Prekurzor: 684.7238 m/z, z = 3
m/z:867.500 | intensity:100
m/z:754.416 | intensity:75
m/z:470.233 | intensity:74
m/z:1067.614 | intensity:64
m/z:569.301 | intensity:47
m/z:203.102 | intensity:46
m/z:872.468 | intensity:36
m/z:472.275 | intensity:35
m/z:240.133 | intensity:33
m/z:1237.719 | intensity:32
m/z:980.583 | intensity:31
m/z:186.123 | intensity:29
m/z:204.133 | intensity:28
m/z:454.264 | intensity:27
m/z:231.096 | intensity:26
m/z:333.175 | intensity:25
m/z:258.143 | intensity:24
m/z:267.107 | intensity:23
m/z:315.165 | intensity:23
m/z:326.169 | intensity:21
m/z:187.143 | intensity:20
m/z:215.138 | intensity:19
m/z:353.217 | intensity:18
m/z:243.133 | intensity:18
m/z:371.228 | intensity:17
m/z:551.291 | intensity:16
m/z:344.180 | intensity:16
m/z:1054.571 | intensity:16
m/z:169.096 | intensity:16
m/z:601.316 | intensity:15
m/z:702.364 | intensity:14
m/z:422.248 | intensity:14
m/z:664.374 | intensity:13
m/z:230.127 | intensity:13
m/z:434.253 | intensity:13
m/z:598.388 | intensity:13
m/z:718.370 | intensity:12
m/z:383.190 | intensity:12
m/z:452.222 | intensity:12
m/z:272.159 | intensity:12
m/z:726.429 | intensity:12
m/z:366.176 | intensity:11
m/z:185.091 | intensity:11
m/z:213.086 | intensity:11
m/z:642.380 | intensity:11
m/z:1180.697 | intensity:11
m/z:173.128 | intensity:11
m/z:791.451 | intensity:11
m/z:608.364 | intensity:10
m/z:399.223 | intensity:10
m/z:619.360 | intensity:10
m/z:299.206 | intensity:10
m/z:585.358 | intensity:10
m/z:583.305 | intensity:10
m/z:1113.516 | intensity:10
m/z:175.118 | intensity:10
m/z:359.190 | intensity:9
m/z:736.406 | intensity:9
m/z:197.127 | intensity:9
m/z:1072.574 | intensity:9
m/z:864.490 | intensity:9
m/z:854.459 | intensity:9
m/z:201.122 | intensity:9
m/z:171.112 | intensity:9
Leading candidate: TEKLETLGLSIIK(cam)VHEGK - high
Molecular formula: C91H158N24O29
Theoretical neutral mass: 2051.1627 Da
Share of listed intensity explained: 88%
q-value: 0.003
Order not fixed by the main ion series: T1-E2, G17-K18
Fragment annotation: 171.112 [int(LG)] | 173.128 [int(LS-28)] | 186.123 [y(2)-18] | 187.143 [int(TL-28)] | 197.127 [int(TL-18)] | 201.122 [int(LS)] | 203.102 [a(2)] | 204.133 [y(2)] | 213.086 [b(2)-18] | 215.138 [int(TL)] | 231.096 [b(2)] | 240.133 [int(EK-18)] | 243.133 [int(LE)] | 258.143 [int(EK)] | 267.107 [int(HE)] | 272.159 [int(TLG)] | 299.206 [int(IK(cam))] | 315.165 [y(3)-18] | 326.169 [int(LET-18)] | 333.175 [y(3)] | 344.180 [int(LET)] | 353.217 [int(EKL-18)] | 359.190 [b(3)] | 366.176 [int(VHE)] | 371.228 [int(EKL)] | 399.223 [b(7)-18^2] | 422.248 [int(K(cam)VH)] | 434.253 [y(7)^2] | 452.222 [y(4)-18] | 454.264 [b(4)-18] | 470.233 [y(4)] | 472.275 [b(4)] | 551.291 [y(5)-18] | 569.301 [y(5)] | 583.305 [b(5)-18] | 601.316 [b(5)] | 619.360 [y(11)^2] | 702.364 [b(6)] | 726.429 [y(13)^2] | 736.406 [y(6)-18] | 754.416 [y(6)] | 854.459 [b(8)-18] | 867.500 [y(7)] | 872.468 [b(8)] | 980.583 [y(8)] | 1054.571 [b(10)-18] | 1067.614 [y(9)] | 1072.574 [b(10)] | 1180.697 [y(10)] | 1237.719 [y(11)]

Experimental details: The sample analysed here came from Flavobacterium johnsoniae UW101. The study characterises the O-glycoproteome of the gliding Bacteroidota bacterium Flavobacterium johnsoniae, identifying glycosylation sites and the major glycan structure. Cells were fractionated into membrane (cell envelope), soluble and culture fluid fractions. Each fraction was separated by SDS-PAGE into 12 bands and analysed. The sample: strain: UW101; material: soluble fraction; extract: SDS-PAGE gel bands, trypsin digest. enzyme=trypsin. Data acquired on Orbitrap Fusion Lumos.